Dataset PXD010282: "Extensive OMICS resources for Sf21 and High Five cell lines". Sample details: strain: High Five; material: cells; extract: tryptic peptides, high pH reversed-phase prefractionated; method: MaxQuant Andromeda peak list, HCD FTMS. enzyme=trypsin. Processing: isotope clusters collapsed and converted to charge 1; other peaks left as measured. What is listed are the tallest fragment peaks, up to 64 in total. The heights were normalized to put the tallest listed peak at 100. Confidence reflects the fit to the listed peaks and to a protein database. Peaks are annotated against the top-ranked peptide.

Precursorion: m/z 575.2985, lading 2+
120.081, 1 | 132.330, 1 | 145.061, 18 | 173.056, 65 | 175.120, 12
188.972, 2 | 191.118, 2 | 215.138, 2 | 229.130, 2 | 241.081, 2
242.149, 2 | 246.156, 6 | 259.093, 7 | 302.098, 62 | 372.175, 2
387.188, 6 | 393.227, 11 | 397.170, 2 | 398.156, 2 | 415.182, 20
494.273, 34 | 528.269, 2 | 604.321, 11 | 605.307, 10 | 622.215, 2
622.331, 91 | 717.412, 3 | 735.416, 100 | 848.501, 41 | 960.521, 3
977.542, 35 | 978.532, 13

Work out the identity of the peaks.
immonium F = 120.081; a1 = 145.061; b1 = 173.056; y1 = 175.120; y2-NH3 = 229.130; internal LQ = 242.149; y2 = 246.156; b2 = 302.098; a3 = 387.188; y3 = 393.227; b3-H2O = 397.170; b3 = 415.182; y4 = 494.273; b4 = 528.269; y5-H2O = 604.321; y5-NH3 = 605.307; y5 = 622.331; y6-H2O = 717.412; y6 = 735.416; y7 = 848.501; y8-NH3 = 960.521; y8 = 977.542

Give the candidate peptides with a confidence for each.
(carb)-EELLQTFAR
Est. probability: 0.90

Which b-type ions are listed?
b1, b2, b3 and b4.

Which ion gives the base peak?
That's y6 at m/z 735.416, in other words the last 6 residues (LQTFAR), charge 1+.

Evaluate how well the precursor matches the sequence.
By calculation the m/z is 575.2986, which means an error of -0.1 ppm.

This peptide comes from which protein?
Ribosomal protein L19 (SFRICE_022340, A0A2H1VY06, Spodoptera frugiperda), residues 182 to 190; it is shared, with other genes numbering 2.